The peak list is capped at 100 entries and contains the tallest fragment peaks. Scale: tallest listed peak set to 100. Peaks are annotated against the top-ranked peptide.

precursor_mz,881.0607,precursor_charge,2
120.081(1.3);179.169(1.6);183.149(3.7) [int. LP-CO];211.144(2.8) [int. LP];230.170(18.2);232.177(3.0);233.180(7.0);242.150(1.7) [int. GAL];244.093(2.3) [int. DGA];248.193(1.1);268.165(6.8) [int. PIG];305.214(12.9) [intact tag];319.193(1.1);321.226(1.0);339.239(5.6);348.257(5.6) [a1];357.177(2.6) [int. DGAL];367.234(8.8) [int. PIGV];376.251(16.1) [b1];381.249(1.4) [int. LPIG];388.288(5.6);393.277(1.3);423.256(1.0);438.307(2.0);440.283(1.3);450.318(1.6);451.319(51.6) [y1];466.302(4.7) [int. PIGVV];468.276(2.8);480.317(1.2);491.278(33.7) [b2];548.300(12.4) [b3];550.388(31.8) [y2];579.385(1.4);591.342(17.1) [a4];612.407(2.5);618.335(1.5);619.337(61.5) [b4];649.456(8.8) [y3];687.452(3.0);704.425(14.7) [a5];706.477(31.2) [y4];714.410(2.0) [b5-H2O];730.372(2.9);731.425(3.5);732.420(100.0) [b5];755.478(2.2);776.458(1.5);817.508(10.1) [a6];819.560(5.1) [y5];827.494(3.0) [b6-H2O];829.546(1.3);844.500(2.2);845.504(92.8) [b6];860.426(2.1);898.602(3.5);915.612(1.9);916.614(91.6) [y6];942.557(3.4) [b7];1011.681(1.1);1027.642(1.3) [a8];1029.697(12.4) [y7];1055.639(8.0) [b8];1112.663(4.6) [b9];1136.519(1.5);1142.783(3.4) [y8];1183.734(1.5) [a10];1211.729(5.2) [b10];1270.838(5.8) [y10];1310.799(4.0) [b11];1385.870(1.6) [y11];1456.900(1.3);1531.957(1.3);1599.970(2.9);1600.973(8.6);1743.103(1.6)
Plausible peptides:
#1 [+304.2071]-ADGALLPIGVVK[+304.2071], probability 99%
Elemental formula: C69[13C]14H143N15[15N]4O21
Intensity explained: 87%
Cleavages seen: 11 of 11
Protein's organism: Mus musculus
Precursor neutral mass: 1760.107 Da

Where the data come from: The sample analysed here came from Mus musculus. Recorded for this sample: strain: C57BL/6J; genotype: wild type; mixed in run: ages 6, 15, 24 and 30 months. The digesting enzyme was trypsin. MS instrument: Orbitrap Fusion Lumos.